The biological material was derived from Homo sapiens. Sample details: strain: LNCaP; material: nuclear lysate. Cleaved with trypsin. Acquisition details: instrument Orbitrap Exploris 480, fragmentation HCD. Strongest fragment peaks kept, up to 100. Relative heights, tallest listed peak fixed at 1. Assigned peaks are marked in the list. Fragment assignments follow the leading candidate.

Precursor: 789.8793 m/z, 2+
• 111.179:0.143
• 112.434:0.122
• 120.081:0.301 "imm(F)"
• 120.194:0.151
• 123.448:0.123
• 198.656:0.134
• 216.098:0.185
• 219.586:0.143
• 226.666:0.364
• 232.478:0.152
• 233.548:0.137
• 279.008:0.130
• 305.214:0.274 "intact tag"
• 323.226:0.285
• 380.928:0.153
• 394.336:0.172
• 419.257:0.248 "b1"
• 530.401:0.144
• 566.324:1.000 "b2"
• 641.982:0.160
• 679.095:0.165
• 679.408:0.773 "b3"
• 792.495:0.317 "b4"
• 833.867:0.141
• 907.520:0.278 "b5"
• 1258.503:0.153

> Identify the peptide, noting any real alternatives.
  (+304.21)-NFILDQC(+45.99)NVY	0.98